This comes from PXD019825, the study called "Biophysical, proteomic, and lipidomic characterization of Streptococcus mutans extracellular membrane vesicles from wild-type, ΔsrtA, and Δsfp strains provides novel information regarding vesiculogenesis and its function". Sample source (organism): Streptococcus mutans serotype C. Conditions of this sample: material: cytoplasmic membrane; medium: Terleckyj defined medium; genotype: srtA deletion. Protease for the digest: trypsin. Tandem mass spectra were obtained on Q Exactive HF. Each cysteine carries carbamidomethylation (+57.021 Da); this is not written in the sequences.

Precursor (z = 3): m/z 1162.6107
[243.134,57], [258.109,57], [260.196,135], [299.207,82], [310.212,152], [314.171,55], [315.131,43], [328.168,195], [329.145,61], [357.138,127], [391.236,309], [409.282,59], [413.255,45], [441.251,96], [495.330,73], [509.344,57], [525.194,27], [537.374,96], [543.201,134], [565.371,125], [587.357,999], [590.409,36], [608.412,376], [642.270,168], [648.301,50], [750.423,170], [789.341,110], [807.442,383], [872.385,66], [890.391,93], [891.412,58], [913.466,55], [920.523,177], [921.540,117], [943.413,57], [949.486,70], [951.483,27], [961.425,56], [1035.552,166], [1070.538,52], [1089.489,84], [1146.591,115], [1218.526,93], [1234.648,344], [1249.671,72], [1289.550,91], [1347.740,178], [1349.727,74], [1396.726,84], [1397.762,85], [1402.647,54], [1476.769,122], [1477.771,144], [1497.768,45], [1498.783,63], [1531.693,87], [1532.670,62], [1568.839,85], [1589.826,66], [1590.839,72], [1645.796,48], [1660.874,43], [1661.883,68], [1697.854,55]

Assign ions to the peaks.
mz,ion
243.134,LE internal
258.109,QE internal
260.196,y(2)
299.207,b(3)
310.212,PVI internal
314.171,EAL internal
315.131,AQD internal
328.168,PVM internal
329.145,AQE internal
357.138,PGSD internal
391.236,y(3)
409.282,VPVI internal
441.251,PVML internal
495.330,b(5)
543.201,PGSDGE internal
587.357,y(5)
590.409,b(6)-H2O
608.412,b(6)
750.423,y(6)
807.442,y(7)
913.466,b(18) 2+
920.523,y(8)
1035.552,y(9)
1146.591,y(10)-NH3
1234.648,y(11)
1249.671,b(13)
1347.740,y(12)
1396.726,b(14)
1476.769,y(13)
1477.771,y(13) iso1
1497.768,b(15)
1498.783,b(29) 2+
1568.839,b(16)
1660.874,y(15)
1661.883,y(15) iso1

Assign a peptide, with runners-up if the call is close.
AKVPVIPGSDGEVFTAQEALEIAQDIGYPVMLK
Estimated probability: 0.99

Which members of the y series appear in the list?
y2, y3, y5, y6, y7, y8, y9, y11, y12, y13 and y15.

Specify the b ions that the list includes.
b3, b5, b6, b13, b14, b15, b16, b18 and b29.

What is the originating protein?
Biotin carboxylase (IGS65_000110, A0AAX1K2Z3), residues 126 to 158 (not unique: other genes encoding it, 1).